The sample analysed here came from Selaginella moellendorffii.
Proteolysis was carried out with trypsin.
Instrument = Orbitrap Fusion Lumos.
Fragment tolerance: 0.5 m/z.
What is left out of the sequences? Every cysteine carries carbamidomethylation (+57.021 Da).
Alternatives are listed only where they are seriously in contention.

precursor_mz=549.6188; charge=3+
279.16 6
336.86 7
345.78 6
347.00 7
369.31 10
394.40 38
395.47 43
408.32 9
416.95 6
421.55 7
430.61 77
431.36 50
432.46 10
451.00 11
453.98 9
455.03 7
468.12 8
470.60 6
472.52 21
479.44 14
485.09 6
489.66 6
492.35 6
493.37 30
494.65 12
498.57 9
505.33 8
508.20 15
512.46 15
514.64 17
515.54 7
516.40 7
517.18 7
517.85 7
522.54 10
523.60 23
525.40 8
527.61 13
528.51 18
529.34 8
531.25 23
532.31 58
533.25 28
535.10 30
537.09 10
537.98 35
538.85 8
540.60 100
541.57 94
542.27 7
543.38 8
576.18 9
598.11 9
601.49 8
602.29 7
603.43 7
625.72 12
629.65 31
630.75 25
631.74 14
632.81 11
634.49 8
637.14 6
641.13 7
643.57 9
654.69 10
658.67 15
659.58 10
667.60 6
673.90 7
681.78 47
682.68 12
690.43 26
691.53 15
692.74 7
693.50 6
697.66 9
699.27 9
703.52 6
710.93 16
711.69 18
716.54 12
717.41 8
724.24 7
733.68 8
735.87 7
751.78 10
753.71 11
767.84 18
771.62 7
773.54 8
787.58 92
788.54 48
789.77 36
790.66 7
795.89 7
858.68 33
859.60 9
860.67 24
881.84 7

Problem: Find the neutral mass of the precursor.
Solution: 1645.835 Da, from (m/z − 1.00728) × 3.

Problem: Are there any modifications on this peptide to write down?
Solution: No modification to report.

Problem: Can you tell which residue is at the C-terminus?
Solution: Lysine (K)

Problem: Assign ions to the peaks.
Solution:
y7+ 787.58
y7++ 394.40
y8+ 858.68
b5+ 543.38
b7++ 395.47
b8+ 860.67
b10++ 537.09
b5-H2O+ 525.40
y9++ or b9++ 479.44
y6+ or b6+ 690.43
y7+ 13C 788.54
y8+ 13C 859.60

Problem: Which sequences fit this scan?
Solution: {"RGDITFVAPDGEEIK": "99%"}

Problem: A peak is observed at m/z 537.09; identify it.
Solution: You are looking at b10++ at m/z 537.09, which corresponds to the first 10 residues (RGDITFVAPD), charge 2+.